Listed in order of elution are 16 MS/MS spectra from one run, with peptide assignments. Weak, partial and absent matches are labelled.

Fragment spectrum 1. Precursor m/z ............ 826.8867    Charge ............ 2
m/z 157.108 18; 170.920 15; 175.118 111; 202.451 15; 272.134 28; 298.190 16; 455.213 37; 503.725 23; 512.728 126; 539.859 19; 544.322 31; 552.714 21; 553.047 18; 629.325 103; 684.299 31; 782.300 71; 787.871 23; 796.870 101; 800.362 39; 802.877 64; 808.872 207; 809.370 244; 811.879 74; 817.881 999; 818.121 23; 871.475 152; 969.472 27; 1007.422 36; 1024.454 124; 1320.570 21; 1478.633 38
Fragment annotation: y1 (175.118) | y5 (544.322) | y9 (871.475) | y10 (1024.454) | y10^2+ (512.728) | b6 (629.325) | b7 (782.300) | b15 (1478.633) | y1-H2O (157.108) | y2-NH3 (272.134) | y10-NH3 (1007.422) | y10-H2O^2+ (503.725) | p-H2O^2+ (817.881)
Likeliest peptide: INSAKDDAAGQAIANR with a calcium ion in place of two protons (+37.947 Da); the site is not settled
Chance of being right: 40%
Measured neutral mass: 1651.759 Da

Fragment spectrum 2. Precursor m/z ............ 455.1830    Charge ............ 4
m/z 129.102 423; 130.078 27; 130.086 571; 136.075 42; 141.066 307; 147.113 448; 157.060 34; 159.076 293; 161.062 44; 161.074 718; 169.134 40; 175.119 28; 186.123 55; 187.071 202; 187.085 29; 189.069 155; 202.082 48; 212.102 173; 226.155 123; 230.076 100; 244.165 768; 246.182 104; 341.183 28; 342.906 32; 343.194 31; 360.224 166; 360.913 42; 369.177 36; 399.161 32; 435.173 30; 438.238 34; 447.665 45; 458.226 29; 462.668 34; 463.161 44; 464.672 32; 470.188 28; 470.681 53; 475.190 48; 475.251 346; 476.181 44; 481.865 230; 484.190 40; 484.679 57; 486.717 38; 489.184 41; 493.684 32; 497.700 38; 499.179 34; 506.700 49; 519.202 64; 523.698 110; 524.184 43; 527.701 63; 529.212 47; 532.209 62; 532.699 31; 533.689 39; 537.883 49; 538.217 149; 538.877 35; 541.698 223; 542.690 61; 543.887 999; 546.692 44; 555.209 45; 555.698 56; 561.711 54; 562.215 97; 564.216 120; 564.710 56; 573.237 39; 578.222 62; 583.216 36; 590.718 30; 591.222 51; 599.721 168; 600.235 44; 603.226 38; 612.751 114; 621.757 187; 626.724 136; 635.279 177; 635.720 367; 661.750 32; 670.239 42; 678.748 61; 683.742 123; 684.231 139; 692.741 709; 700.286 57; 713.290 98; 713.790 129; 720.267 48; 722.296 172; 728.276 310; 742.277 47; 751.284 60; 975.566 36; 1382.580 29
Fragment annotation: no ion series assigned
Likeliest peptide: no confident match
Measured neutral mass: 1816.703 Da

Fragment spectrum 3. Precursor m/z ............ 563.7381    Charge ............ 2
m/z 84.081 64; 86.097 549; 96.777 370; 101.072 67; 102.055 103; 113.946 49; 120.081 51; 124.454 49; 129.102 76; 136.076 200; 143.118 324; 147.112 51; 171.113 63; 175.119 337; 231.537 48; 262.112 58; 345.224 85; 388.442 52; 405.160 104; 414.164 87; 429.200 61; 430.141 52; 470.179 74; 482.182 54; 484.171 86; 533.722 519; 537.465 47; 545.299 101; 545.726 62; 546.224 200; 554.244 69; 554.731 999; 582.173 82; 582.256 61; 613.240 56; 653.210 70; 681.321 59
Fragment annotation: y1 (175.119) | y3 (345.224) | y5 (545.299) | y7^2+ (414.164) | b2 (171.113) | b4 (429.200) | b5 (582.173) | b6 (653.210) | y7-H2O^2+ (405.160) | y8-NH3^2+ (470.179) | a2 (143.118) | p-H2O^2+ (554.731) | immonium L/I (86.097) | immonium E (102.055)
Likeliest peptide: GLEEDAEGLR + a calcium ion in place of two protons (+37.947 Da) (site open)
Chance of being right: 90%
Source protein: Aspartate aminotransferase (aspC, P00509)
Taxon: Escherichia coli
Measured neutral mass: 1125.462 Da

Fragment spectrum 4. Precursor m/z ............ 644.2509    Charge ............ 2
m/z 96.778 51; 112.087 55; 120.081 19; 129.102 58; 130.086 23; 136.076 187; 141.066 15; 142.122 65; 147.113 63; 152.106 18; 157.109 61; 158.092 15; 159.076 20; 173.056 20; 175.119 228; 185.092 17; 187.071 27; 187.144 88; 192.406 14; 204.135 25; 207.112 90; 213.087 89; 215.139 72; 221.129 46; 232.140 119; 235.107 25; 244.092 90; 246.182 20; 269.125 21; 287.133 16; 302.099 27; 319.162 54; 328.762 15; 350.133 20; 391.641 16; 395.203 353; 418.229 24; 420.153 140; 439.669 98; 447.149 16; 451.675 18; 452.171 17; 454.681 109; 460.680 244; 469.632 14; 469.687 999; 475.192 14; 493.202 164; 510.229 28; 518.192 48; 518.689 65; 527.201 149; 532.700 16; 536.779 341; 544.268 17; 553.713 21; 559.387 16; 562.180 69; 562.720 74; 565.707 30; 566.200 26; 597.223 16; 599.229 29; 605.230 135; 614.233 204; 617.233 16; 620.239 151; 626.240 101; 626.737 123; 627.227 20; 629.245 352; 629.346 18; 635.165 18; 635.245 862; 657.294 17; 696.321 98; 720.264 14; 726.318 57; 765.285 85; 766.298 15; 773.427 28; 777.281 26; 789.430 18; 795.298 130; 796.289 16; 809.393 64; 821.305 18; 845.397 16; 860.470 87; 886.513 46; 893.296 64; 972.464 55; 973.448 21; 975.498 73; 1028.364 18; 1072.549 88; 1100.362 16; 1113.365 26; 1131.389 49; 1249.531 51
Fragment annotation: no ion series assigned
Likeliest peptide: no reliable match
Measured neutral mass: 1286.487 Da

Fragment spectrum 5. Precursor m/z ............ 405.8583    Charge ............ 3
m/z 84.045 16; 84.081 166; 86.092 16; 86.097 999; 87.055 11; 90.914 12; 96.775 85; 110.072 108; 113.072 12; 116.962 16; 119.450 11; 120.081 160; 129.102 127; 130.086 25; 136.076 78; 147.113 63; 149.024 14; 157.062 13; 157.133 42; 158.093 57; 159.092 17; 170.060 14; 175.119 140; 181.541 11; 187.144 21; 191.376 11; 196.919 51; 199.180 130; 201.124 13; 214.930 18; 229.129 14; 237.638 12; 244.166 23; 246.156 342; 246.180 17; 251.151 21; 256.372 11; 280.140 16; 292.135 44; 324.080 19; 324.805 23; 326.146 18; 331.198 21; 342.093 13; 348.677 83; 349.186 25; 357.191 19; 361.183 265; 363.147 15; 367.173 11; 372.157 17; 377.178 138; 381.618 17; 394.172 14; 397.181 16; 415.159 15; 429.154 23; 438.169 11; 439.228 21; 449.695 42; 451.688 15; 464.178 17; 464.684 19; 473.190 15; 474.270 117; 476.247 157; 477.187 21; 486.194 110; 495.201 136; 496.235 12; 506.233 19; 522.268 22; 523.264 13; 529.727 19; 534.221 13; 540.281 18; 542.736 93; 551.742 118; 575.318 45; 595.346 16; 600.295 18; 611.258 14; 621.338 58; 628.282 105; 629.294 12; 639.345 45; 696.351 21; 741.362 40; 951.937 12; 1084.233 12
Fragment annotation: y1 (147.113) | y2 (246.180) | y6^2+ (394.172) | y7^2+ (451.688) | y8^2+ (495.201) | y9^2+ (551.742) | y1-H2O (129.102) | y1-NH3 (130.086) | y8-H2O^2+ (486.194) | y9-H2O^2+ (542.736) | a2 (199.180) | immonium K-NH3 (84.081) | immonium L/I (86.097)
Likeliest peptide: LLSDTEC[Carbamidomethyl]LVK, carrying a calcium ion in place of two protons (+37.947 Da) at an undetermined site
Chance of being right: 75%
Measured neutral mass: 1214.553 Da

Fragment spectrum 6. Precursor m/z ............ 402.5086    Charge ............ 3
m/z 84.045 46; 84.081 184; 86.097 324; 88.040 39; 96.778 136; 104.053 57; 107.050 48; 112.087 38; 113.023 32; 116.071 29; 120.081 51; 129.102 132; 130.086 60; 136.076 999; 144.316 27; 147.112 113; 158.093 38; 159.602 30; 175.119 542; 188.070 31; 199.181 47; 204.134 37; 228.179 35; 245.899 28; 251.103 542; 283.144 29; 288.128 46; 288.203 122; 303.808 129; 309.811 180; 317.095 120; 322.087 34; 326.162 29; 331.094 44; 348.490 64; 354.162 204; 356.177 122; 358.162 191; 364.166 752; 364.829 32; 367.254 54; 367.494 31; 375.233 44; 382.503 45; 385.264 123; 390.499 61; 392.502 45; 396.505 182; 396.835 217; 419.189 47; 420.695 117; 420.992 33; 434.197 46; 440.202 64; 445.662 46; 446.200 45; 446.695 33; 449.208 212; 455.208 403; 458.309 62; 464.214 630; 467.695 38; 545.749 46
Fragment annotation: y1 (175.119) | y2 (288.203) | y4 (458.309) | y8^2+ (420.695) | y9^2+ (464.214) | y9^3+ (309.811) | y10^2+ (545.749) | y10^3+ (364.166) | y1-NH3 (158.093) | y9-H2O^2+ (455.208) | a1 (88.040) | a2 (251.103) | p-H2O^3+ (396.505) | p-NH3^3+ (396.835) | immonium L/I (86.097) | immonium R-NH3 (112.087) | immonium Y (136.076)
Likeliest peptide: DYSEGASGLLR, carrying a calcium ion in place of two protons (+37.947 Da) at an undetermined site
Chance of being right: 90%
Source protein: Z-ring associated protein G (zapG, P0ADW5)
Taxon: Escherichia coli
Measured neutral mass: 1204.504 Da

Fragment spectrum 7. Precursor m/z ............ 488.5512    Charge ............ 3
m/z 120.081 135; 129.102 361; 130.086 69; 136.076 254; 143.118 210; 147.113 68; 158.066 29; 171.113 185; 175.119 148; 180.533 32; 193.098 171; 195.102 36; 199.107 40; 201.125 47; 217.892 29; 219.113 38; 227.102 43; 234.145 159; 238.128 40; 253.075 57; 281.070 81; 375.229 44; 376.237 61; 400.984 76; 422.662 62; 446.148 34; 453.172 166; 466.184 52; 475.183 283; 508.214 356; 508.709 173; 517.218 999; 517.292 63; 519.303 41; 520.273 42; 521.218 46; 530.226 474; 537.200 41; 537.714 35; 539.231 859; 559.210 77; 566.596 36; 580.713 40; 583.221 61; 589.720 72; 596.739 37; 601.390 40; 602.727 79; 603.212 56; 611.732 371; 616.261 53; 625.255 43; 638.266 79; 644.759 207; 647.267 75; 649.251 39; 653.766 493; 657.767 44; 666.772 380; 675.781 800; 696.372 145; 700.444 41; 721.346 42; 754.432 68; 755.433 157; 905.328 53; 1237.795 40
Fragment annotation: y1 (147.113) | y2 (234.145) | y9^2+ (539.231) | y11^2+ (647.267) | y12^2+ (675.781) | b2 (171.113) | y1-H2O (129.102) | y1-NH3 (130.086) | y9-H2O^2+ (530.226) | y11-H2O^2+ (638.266) | y12-H2O^2+ (666.772) | a2 (143.118) | immonium F (120.081) | immonium Y (136.076)
Likeliest peptide: IGTDPTYAPFESK, carrying a calcium ion in place of two protons (+37.947 Da) at an undetermined site
Chance of being right: 90%
Source protein: Histidine-binding periplasmic protein (hisJ, P0AEU2)
Taxon: Escherichia coli
Measured neutral mass: 1462.632 Da

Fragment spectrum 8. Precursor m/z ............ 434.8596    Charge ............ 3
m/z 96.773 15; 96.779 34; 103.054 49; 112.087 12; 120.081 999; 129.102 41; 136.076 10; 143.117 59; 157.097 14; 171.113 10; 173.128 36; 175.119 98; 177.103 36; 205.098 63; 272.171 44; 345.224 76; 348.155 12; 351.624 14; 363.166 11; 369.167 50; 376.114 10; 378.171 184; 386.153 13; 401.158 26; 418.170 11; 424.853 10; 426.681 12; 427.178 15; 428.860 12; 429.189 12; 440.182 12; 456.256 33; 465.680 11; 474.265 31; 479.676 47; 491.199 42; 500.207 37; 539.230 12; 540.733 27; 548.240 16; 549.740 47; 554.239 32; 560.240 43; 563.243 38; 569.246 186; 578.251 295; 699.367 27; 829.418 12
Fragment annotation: no ion series assigned
Likeliest peptide: no reliable match
Measured neutral mass: 1301.557 Da

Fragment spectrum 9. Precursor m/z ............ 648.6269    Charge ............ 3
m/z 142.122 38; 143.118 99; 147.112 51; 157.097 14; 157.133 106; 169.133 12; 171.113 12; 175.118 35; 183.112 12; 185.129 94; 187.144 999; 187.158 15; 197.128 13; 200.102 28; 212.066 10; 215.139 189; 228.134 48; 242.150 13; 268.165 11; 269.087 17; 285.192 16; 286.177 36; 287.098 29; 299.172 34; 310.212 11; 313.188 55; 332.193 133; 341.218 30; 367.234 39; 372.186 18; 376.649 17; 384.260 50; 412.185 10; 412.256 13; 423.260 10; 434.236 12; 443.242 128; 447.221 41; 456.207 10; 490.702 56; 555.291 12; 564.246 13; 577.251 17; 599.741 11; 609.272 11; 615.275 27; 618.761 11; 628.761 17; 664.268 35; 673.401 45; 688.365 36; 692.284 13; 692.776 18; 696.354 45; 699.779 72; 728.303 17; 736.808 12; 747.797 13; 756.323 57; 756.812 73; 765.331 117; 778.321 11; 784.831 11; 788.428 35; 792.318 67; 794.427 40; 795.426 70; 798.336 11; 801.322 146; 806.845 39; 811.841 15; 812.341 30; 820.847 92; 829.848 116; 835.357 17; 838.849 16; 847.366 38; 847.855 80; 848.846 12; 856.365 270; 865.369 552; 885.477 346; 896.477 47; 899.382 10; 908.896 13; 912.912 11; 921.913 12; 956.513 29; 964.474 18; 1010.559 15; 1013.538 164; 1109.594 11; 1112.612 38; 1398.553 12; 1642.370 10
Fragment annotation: no ion series assigned
Likeliest peptide: no confident match
Measured neutral mass: 1942.859 Da

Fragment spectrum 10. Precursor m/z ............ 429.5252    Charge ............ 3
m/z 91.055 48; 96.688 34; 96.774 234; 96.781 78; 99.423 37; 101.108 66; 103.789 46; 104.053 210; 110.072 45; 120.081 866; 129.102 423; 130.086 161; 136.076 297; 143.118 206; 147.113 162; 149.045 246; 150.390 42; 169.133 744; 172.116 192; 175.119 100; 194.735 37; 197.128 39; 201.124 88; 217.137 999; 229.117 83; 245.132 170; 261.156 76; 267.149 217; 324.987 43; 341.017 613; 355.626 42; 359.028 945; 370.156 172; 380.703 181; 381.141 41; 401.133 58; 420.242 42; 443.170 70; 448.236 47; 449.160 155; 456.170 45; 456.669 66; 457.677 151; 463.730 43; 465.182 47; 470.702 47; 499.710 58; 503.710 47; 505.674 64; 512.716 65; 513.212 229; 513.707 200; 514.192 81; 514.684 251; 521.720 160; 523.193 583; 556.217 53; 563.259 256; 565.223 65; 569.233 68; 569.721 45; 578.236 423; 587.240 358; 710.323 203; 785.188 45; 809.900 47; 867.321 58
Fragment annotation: y1 (147.113) | y2 (261.156) | y8^2+ (465.182) | y9^2+ (521.720) | y10^2+ (587.240) | b2 (245.132) | y1-H2O (129.102) | y1-NH3 (130.086) | y8-H2O^2+ (456.170) | y8-NH3^2+ (456.669) | y9-H2O^2+ (512.716) | y9-NH3^2+ (513.212) | y10-H2O^2+ (578.236) | a2 (217.137) | immonium K (101.108) | immonium M (104.053)
Likeliest peptide: IMIDLDGTENK, carrying a calcium ion in place of two protons (+37.947 Da) at an undetermined site
Chance of being right: 90%
Source protein: Enolase (eno, P0A6Q1)
Taxon: Escherichia coli
Measured neutral mass: 1285.554 Da

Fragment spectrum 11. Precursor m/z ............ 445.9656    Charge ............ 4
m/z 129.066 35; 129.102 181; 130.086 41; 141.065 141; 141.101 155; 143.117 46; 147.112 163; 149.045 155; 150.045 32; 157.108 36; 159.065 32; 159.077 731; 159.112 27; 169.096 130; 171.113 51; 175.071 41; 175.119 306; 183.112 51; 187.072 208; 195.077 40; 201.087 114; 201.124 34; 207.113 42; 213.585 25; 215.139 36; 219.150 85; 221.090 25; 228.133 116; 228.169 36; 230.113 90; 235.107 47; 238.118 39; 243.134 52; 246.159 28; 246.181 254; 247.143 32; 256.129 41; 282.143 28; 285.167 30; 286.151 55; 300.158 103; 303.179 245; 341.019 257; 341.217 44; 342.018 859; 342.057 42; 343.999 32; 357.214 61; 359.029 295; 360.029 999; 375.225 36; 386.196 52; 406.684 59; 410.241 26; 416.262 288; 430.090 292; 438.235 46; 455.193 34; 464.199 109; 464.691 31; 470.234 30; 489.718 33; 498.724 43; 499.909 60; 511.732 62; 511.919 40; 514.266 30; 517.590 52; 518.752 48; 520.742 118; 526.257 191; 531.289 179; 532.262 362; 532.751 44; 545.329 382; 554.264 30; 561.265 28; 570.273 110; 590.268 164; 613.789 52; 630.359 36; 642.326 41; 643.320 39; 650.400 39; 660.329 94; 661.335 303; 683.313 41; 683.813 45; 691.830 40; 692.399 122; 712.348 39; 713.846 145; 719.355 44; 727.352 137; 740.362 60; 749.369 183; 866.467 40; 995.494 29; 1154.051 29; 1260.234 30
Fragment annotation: y1 (175.119) | y2 (303.179) | y3 (416.262) | y4 (531.289) | y7^2+ (464.199) | y8^2+ (520.742) | y9^2+ (570.273) | y10^2+ (613.789) | y12^2+ (713.846) | y13^2+ (749.369) | b2 (187.072) | y1-H2O (157.108) | y2-H2O (285.167) | y2-NH3 (286.151) | y4-NH3 (514.266) | y7-H2O^2+ (455.193) | y8-H2O^2+ (511.732) | y9-H2O^2+ (561.265) | y13-H2O^2+ (740.362) | a2 (159.077) | a3 (256.129)
Likeliest peptide: DAPASISVITQEDLQR plus a calcium ion in place of two protons (+37.947 Da), site not determined
Chance of being right: 90%
Source protein: Colicin I receptor (cirA, P17315)
Taxon: Escherichia coli
Measured neutral mass: 1779.833 Da

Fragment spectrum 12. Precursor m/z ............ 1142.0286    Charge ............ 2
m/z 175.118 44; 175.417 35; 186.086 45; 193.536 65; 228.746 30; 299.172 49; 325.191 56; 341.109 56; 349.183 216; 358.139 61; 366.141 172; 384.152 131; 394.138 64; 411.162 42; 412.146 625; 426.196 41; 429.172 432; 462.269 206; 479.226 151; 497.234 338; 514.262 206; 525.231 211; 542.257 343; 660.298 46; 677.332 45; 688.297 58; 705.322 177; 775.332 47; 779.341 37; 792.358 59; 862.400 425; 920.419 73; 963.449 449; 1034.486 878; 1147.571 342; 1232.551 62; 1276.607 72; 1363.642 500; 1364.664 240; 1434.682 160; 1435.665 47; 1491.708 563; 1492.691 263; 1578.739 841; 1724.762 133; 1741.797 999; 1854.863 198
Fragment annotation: y1 (175.118) | y3 (349.183) | y4 (462.269) | y8 (862.400) | y9 (963.449) | y10 (1034.486) | y11 (1147.571) | y12 (1276.607) | y13 (1363.642) | y14 (1434.682) | y15 (1491.708) | y16 (1578.739) | y17 (1741.797) | y18 (1854.863) | b4 (358.139) | b5 (429.172) | b6 (542.257) | b7 (705.322) | b8 (792.358) | b10 (920.419) | y17-NH3 (1724.762) | b4-NH3 (341.109) | b5-H2O (411.162) | b5-NH3 (412.146) | b6-NH3 (525.231) | b7-NH3 (688.297) | b8-NH3 (775.332) | b13-NH3 (1232.551) | a6 (514.262)
Likeliest peptide: NGAN[Deamidated]AIYSGASEIATGNNDLSSR
Chance of being right: 50%
Competing matches: N[Deamidated]GANAIYSGASEIATGNNDLSSR, 25%
The site of the modification is ambiguous.
Measured neutral mass: 2282.043 Da

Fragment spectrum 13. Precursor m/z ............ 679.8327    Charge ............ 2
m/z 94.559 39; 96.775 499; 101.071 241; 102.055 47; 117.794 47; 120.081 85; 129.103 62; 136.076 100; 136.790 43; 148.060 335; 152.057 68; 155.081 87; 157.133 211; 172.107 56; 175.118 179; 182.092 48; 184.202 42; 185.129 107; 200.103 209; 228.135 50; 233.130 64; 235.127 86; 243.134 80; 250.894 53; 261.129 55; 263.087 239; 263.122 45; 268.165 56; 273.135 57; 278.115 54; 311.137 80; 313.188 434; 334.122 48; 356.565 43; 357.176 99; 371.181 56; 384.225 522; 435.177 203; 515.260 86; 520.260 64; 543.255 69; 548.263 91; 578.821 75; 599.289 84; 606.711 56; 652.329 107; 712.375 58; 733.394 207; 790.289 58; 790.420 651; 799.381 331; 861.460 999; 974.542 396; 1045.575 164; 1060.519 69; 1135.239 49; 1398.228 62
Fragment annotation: y1 (175.118) | y4 (548.263) | b2 (185.129) | b3 (313.188) | b4 (384.225) | a2 (157.133) | immonium Q (101.071) | immonium F (120.081) | immonium Y (136.076)
Likeliest peptide: AIQAFYDRGC[Carbamidomethyl]R picked at isotope +2
Chance of being right: 95%
Modifications: carbamidomethylation on C10
Formula: C58H89N19O17S
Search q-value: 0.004
Source protein: Uncharacterized protein YxjG (yxjG, P42318)
Taxon: Bacillus subtilis
Measured neutral mass: 1357.651 Da (M+2 peak)

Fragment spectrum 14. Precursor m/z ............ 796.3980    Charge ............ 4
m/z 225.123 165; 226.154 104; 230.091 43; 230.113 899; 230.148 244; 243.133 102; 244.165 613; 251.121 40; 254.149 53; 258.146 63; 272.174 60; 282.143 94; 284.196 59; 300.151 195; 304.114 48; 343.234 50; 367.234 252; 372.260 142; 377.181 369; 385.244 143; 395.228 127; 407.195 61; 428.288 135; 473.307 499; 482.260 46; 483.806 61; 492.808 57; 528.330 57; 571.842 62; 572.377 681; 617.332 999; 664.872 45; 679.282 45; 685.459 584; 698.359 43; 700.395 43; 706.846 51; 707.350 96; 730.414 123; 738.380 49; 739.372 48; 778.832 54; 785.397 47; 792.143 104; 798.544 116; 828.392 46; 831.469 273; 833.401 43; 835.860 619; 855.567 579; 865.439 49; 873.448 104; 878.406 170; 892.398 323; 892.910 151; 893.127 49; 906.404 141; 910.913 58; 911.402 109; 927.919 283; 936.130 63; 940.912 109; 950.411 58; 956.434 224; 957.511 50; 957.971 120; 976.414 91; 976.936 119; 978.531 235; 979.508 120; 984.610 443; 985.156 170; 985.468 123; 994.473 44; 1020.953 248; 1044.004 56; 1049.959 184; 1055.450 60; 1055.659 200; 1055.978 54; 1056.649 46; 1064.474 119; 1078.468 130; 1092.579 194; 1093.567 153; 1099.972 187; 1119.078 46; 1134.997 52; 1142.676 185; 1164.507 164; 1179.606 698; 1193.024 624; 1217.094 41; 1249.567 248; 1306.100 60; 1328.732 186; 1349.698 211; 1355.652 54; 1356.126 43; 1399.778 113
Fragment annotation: y2 (244.165) | y3 (372.260) | y4 (473.307) | y5 (572.377) | y6 (685.459) | y6^2+ (343.234) | y7 (798.544) | y8 (855.567) | y8^2+ (428.288) | y9 (984.610) | y9^2+ (492.808) | y10^2+ (528.330) | y11 (1142.676) | y11^2+ (571.842) | y13 (1328.732) | y13^2+ (664.872) | y14 (1399.778) | y14^2+ (700.395) | y26^3+ (873.448) | y28^3+ (936.130) | y29^3+ (985.156) | b2 (230.113) | b3 (377.181) | y2-H2O (226.154) | y9-H2O^2+ (483.806) | p-NH3^4+ (792.143) | GLL internal (284.196)
Likeliest peptide: TQFMGPEGVANVSLSNIAGESAEGLLVTKPK plus a calcium ion in place of two protons (+37.947 Da), site not determined
Chance of being right: 90%
Measured neutral mass: 3181.563 Da

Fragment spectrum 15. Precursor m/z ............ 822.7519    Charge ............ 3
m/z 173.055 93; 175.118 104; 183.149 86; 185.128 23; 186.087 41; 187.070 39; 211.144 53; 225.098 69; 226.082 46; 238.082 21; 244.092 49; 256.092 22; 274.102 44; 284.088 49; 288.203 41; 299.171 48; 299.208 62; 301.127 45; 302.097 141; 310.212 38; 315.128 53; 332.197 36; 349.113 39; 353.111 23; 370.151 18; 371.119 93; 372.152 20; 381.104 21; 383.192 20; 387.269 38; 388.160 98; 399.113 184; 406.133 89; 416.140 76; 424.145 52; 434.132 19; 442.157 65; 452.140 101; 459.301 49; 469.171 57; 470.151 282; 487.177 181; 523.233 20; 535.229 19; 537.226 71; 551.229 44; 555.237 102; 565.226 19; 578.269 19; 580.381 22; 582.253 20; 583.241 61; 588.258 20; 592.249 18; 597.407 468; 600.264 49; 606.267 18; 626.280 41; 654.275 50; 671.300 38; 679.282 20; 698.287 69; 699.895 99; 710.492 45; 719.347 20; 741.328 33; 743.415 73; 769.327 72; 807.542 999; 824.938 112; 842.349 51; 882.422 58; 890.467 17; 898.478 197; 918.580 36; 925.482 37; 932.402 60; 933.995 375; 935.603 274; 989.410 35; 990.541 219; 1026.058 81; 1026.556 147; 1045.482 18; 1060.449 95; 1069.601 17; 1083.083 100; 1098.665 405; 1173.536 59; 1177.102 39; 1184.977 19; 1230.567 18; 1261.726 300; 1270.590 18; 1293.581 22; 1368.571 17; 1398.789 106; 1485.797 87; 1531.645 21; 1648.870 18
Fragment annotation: y1 (175.118) | y2 (288.203) | y3 (387.269) | y5 (597.407) | y5^2+ (299.208) | y6 (710.492) | y7 (807.542) | y8 (935.603) | y9 (1098.665) | y10 (1261.726) | y11 (1398.789) | y11^2+ (699.895) | y12^2+ (743.415) | y13 (1648.870) | y13^2+ (824.938) | y14^2+ (898.478) | y15^2+ (933.995) | y16^2+ (990.541) | y17^2+ (1026.058) | y18^2+ (1083.083) | b2 (173.055) | b3 (302.097) | b4 (416.140) | b5 (487.177) | b6 (600.264) | b7 (671.300) | b12 (1368.571) | b13 (1531.645) | y5-NH3 (580.381) | y8-NH3 (918.580) | y15-NH3^2+ (925.482) | b3-H2O (284.088) | b4-NH3 (399.113) | b5-H2O (469.171) | b5-NH3 (470.151) | b6-H2O (582.253) | b6-NH3 (583.241) | b7-NH3 (654.275) | a3 (274.102) | PL-CO internal (183.149) | AL internal (185.128) | NA internal (186.087) | GE internal (187.070) | PL internal (211.144) | SH internal (225.098) | EN-H2O internal (226.082) | EN internal (244.092) | NAL internal (299.171) | HY internal (301.127) | PLV internal (310.212) | ENA internal (315.128) | LAF internal (332.197) | YSH-H2O internal (370.151) | GENA internal (372.152) | YSH internal (388.160) | FYSH internal (535.229) | HYYQ internal (592.249) | y17^2+ isotope (1026.556)
Likeliest peptide: N[Deamidated]GENALAFYSHYYQPLPLVLR
Chance of being right: 95%
Modifications: deamidation on N1
Formula: C116H168N28O32
Precursor error: -1.7 ppm
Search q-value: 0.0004
Source protein: Bifunctional aspartokinase/homoserine dehydrogenase 1 (thrA, P00561)
Taxon: Escherichia coli
Measured neutral mass: 2465.234 Da

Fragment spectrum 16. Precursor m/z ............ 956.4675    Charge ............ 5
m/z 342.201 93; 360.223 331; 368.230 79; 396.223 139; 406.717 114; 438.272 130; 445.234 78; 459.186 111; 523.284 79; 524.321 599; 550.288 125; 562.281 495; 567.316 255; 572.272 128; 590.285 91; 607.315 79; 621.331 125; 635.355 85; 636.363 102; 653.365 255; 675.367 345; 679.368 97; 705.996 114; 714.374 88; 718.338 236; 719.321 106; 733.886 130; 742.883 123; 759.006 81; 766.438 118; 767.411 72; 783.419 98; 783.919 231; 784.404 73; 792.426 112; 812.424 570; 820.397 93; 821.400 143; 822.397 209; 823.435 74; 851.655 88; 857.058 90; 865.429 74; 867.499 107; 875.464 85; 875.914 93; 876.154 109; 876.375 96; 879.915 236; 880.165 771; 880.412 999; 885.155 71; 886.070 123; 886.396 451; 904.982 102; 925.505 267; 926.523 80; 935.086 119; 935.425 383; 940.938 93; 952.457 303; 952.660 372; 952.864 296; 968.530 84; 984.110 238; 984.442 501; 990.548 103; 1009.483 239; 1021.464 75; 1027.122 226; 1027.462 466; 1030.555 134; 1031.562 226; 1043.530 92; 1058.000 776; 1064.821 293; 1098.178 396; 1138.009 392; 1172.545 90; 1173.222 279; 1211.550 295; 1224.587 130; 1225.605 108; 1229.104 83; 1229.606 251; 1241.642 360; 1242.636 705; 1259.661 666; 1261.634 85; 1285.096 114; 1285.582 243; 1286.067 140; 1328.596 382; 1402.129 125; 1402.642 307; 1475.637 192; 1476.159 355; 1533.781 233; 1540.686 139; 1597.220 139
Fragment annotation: y3 (360.223) | y5 (562.281) | y6 (675.367) | y7 (812.424) | y7^2+ (406.717) | y8 (925.505) | y9^3+ (342.201) | y15^2+ (940.938) | y16^2+ (1009.483) | y17^2+ (1058.000) | y18^2+ (1138.009) | y18^3+ (759.006) | y19^2+ (1211.550) | y20^2+ (1285.096) | y20^3+ (857.058) | y21^2+ (1328.596) | y21^3+ (886.070) | y22^2+ (1402.129) | y22^3+ (935.086) | y23^3+ (984.110) | y24^3+ (1027.122) | y25^3+ (1064.821) | b5 (607.315) | b12 (1259.661) | b14^2+ (742.883) | b15^2+ (792.426) | b5-NH3 (590.285) | b6-H2O (718.338) | b6-NH3 (719.321) | b9-NH3 (1043.530) | b12-H2O (1241.642) | b12-NH3 (1242.636) | b12-H2O^2+ (621.331) | b14-H2O^2+ (733.886) | b15-H2O^2+ (783.419) | b15-NH3^2+ (783.919) | b17-NH3^2+ (904.982) | p-NH3^5+ (952.457) | APQV internal (396.223) | PQVL internal (438.272) | PQVLE internal (567.316) | y21^3+ isotope (886.396) | y22^3+ isotope (935.425) | p-NH3^5+ isotope (952.660) | p-NH3^5+ 2nd isotope (952.864) | y23^3+ isotope (984.442) | y24^3+ isotope (1027.462) | y22^2+ isotope (1402.642)
Likeliest peptide: QYTTLEKPVAGAPQVLEFFSFFC[Carbamidomethyl]PHC[Carbamidomethyl]YQFEEVLHISDNVK picked at isotope +3
Chance of being right: 99%
Modifications: carbamidomethylation on C23 and carbamidomethylation on C26
Formula: C221H320N52O63S2
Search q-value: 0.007
Source protein: Thiol:disulfide interchange protein DsbA (dsbA, P0AEG5)
Taxon: Escherichia coli
Measured neutral mass: 4777.301 Da (M+3 peak)

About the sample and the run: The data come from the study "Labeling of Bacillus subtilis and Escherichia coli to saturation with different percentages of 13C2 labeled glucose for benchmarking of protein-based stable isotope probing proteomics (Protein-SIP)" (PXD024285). The study covers Escherichia coli and Bacillus subtilis subsp. subtilis 6051-HGW. Experimental condition: strain: K12; material: cells; medium: M9 minimal medium with glucose; treatment: glucose-2-13C labeling; dose: 0% 13C2 glucose (natural abundance). Protease for the digest: trypsin. Mass spectrometer Q Exactive Plus, fragmentation HCD.